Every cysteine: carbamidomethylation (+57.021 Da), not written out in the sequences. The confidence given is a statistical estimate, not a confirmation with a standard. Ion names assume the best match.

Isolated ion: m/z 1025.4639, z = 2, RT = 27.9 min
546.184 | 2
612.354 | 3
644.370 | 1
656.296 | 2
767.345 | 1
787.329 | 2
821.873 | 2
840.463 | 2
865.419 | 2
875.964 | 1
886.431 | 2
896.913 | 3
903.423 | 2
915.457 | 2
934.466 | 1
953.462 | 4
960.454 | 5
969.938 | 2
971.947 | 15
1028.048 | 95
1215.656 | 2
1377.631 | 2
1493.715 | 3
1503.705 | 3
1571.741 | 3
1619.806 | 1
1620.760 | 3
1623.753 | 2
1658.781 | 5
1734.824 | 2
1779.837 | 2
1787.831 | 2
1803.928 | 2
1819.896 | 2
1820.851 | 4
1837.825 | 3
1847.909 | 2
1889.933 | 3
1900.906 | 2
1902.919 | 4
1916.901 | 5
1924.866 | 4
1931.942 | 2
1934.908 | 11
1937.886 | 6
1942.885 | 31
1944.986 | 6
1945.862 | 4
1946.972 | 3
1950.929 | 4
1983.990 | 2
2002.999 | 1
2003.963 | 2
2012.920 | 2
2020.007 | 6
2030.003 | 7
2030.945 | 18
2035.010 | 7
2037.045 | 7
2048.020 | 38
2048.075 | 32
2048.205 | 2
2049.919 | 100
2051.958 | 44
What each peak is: b4 546.184, b7 787.329, y17 1819.896, y18-H2O 1916.901, y18 1934.908, precursor 2049.919
Possible sequences:
  DDWEIGAGHLSSSAFNSEK [0.45]
  other [0.55]
Observed mass: 2048.913 Da

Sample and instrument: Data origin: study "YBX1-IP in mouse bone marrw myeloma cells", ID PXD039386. Organism(s): Mus musculus. The sample: material: bone marrow myeloma cells; treatment: immunoprecipitation with anti-YBX1 antibody; extract: YBX1 immunoprecipitate, in-gel trypsin digest. Cleaved with trypsin. Acquired on Q Exactive HF with CID.